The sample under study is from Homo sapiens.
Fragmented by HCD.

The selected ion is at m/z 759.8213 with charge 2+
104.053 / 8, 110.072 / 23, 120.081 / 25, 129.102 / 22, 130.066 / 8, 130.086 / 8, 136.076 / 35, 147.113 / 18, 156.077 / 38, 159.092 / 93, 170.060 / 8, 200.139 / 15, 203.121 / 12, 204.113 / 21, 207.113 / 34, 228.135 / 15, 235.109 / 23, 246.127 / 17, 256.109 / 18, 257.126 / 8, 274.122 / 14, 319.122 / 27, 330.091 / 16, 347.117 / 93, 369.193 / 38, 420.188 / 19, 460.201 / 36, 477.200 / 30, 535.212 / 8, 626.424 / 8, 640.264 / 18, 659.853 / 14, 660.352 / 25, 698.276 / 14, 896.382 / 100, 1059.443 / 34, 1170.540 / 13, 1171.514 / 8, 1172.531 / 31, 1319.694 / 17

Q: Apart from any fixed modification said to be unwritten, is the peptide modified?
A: Yes, list carbamidomethylation on C2.

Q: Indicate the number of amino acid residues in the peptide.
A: The peptide has 11 residues.

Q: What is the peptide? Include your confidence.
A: WC[+57.0215]IYPTYDYTH (prob. 99%)

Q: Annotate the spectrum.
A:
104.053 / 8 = unassigned, 110.072 / 23 = imm. H, 120.081 / 25 = unassigned, 129.102 / 22 = unassigned, 130.066 / 8 = unassigned, 130.086 / 8 = unassigned, 136.076 / 35 = imm. Y, 147.113 / 18 = unassigned, 156.077 / 38 = y1, 159.092 / 93 = imm. W, 170.060 / 8 = unassigned, 200.139 / 15 = unassigned, 203.121 / 12 = unassigned, 204.113 / 21 = unassigned, 207.113 / 34 = unassigned, 228.135 / 15 = unassigned, 235.109 / 23 = unassigned, 246.127 / 17 = internal-C[+57.0215]I-CO, 256.109 / 18 = unassigned, 257.126 / 8 = y2, 274.122 / 14 = internal-C[+57.0215]I, 319.122 / 27 = a2, 330.091 / 16 = unassigned, 347.117 / 93 = b2, 369.193 / 38 = unassigned, 420.188 / 19 = y3, 460.201 / 36 = b3, 477.200 / 30 = internal-PTYD, 535.212 / 8 = y4, 626.424 / 8 = unassigned, 640.264 / 18 = internal-PTYDY, 659.853 / 14 = unassigned, 660.352 / 25 = unassigned, 698.276 / 14 = y5, 896.382 / 100 = y7, 1059.443 / 34 = y8, 1170.540 / 13 = unassigned, 1171.514 / 8 = unassigned, 1172.531 / 31 = y9, 1319.694 / 17 = unassigned

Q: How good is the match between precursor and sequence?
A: Error -0.3 ppm vs. calculated m/z 759.8216.